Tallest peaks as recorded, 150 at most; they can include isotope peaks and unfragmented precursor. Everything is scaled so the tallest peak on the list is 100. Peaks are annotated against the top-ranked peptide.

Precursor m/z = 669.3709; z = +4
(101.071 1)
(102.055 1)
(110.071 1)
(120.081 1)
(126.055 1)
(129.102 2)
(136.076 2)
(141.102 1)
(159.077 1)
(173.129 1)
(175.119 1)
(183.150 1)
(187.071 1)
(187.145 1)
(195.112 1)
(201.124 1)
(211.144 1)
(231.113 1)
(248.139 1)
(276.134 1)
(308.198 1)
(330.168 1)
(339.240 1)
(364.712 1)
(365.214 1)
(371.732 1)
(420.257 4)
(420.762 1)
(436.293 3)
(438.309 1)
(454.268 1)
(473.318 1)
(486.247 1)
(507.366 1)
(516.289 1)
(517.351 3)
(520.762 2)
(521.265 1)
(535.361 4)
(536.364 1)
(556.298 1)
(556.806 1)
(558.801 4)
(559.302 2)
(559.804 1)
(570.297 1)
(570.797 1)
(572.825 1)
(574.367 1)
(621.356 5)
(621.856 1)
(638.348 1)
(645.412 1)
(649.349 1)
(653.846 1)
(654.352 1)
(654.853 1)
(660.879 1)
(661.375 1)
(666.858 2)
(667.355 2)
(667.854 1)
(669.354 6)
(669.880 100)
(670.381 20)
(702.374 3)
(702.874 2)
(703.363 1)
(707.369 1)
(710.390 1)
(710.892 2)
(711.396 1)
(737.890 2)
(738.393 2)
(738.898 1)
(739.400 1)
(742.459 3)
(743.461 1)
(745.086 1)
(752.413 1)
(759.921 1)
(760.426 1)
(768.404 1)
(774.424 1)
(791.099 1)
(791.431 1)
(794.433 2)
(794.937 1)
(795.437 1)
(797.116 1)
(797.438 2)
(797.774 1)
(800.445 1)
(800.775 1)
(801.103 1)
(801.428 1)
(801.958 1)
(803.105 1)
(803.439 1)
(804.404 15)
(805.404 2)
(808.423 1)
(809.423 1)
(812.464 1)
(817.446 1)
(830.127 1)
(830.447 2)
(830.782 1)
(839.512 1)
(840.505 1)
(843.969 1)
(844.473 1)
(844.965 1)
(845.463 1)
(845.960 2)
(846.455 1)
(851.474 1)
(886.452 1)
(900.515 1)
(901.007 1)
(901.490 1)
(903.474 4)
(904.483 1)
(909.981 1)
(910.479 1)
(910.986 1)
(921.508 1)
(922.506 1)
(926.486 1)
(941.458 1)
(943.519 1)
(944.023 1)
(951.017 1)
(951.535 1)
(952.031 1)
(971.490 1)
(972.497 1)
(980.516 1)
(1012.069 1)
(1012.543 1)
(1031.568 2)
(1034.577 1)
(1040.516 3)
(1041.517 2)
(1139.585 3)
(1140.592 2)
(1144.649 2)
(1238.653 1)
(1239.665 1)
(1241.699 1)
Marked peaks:
y_1 +R: 175.119
y_7++: 364.712
y_12++: 638.348
y_13++ +G: 666.858
y_14++ +A: 702.374
y_15++ +A: 737.890
y_16++ +L: 794.433
y_17++ +V: 843.969
y_18++ +L: 900.515
y_24+++: 800.445
b_2 +QF: 276.134
b_9-NH3: 971.490
b_9-NH3++: 486.247
b_16-H2O++: 801.428
a_1: 101.071
a_2: 248.139
imm F: 120.081
imm Y: 136.076
y_7++ isotope: 365.214
y_13++ isotope: 667.355
y_13++ 2nd isotope: 667.854
y_14++ isotope: 702.874
y_15++ isotope: 738.393
y_15++ 2nd isotope: 738.898
y_15++ 3rd isotope: 739.400
y_16++ isotope: 794.937
y_16++ 2nd isotope: 795.437
y_24+++ isotope: 800.775
y_24+++ 2nd isotope: 801.103
y_17++ isotope: 844.473
b_9-NH3 isotope: 972.497
Ranked matches:
1. QFPSADKTLVLAAGGYVIDAARGTPR (prob. 90%)
Modified residues: none; Elemental formula: C119H192N34O36; Error: +11.4 ppm; Explained intensity: 11%; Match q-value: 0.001; Source protein: LysM domain-containing protein (Amuc_0977, B2UQS4); Residues: 183-208

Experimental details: The biological material was derived from Akkermansia muciniphila ATCC BAA-835. The sample: strain: MucT (ATCC BAA-835); material: cells; medium: basal medium; treatment: vehicle control; time: 12 h. Digestion was done with trypsin. MS/MS on Orbitrap Exploris 480, fragmentation by HCD.